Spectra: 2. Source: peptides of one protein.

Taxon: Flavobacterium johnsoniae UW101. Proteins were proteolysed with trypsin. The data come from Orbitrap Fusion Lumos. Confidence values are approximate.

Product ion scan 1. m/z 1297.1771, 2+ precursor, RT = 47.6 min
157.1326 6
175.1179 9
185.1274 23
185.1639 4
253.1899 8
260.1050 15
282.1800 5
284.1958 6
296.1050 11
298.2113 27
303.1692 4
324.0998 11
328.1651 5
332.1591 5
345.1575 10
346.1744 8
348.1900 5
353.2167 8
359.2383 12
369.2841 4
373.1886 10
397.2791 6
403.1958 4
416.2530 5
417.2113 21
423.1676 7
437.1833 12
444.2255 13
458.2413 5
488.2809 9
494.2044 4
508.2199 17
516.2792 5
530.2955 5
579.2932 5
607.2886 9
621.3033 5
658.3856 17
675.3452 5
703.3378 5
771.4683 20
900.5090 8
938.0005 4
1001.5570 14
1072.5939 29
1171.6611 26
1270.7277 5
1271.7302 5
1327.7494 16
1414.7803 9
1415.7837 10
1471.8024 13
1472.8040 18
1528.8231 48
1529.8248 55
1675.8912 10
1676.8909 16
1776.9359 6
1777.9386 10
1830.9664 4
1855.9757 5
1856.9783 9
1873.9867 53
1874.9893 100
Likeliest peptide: IAIVC(+57.02)YPTFGGSGVVATELGLELAR - 99%
Labelled peaks:
157.1326,a2
175.1179,y1
185.1274,b2
260.1050,VC(+57.02) internal
284.1958,AIV internal
296.1050,C(+57.02)Y-CO internal
298.2113,b3
324.0998,C(+57.02)Y internal
328.1651,PTF-H2O internal
346.1744,PTF internal
359.2383,y3
369.2841,a4
373.1886,IVC(+57.02) internal
397.2791,b4
403.1958,PTFG internal
423.1676,VC(+57.02)Y internal
444.2255,AIVC(+57.02) internal
488.2809,y4
658.3856,y6
771.4683,y7
900.5090,y8
1001.5570,y9
1072.5939,y10
1171.6611,y11
1270.7277,y12
1271.7302,y12 13C
1327.7494,y13
1414.7803,y14
1415.7837,y14 13C
1471.8024,y15
1472.8040,y15 13C
1528.8231,y16
1529.8248,y16 13C
1675.8912,y17
1676.8909,y17 13C
1776.9359,y18
1777.9386,y18 13C
1855.9757,y19-H2O
1856.9783,y19-NH3
1873.9867,y19
1874.9893,y19 13C

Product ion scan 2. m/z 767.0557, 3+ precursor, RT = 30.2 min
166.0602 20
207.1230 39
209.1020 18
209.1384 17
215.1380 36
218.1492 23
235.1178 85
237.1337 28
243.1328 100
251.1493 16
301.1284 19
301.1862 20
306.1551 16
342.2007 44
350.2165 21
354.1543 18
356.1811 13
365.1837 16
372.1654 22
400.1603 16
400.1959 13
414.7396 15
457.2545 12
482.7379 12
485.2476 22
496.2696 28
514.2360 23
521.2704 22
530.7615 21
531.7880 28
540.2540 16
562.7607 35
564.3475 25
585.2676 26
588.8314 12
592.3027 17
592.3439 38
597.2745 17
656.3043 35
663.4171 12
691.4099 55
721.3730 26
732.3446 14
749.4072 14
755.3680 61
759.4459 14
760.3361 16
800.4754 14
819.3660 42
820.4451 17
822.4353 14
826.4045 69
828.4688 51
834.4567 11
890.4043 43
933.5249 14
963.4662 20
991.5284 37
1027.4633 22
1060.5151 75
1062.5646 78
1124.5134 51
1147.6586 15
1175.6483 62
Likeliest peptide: IEVLHVHYAIPHAYAGYM(+15.99)AK - 99%
Labelled peaks:
207.1230,PH-CO internal
209.1020,HA internal
209.1384,HV-CO internal
215.1380,a2
218.1492,y2
235.1178,PH internal
237.1337,HV internal
243.1328,b2
251.1493,LH internal
301.1284,HY internal
301.1862,y3-CH4SO
306.1551,PHA internal
342.2007,b3
350.2165,VLH internal
365.1837,y3
372.1654,HYA internal
400.1959,VHY internal
414.7396,b7(2+)
485.2476,HYAI internal
496.2696,b8(2+)
514.2360,y9(2+)
521.2704,y5-CH4SO
530.7615,y10-CH4SO(2+)
531.7880,b9(2+)
540.2540,PHAYA internal
562.7607,y10(2+)
564.3475,a5
585.2676,y5
592.3027,y6-CH4SO
592.3439,b5
597.2745,PHAYAG internal
656.3043,y6
663.4171,a6
691.4099,b6
755.3680,y7-CH4SO
800.4754,a7
819.3660,y7
822.4353,b14(2+)
826.4045,y8-CH4SO
828.4688,b7
890.4043,y8
963.4662,y9-CH4SO
991.5284,b8
1027.4633,y9
1060.5151,y10-CH4SO
1062.5646,b9
1124.5134,y10
1147.6586,a10
1175.6483,b10

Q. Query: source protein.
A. Candidate alpha-glycosyltransferase Glycosyltransferase family 4 (Fjoh_4580, A5FB42).

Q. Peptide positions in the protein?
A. IAIVCYPTFGGSGVVATELGLELAR (3-27), IEVLHVHYAIPHAYAGYMAK (85-104).

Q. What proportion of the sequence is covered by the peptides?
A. 45 of 378 residues, which is 12%.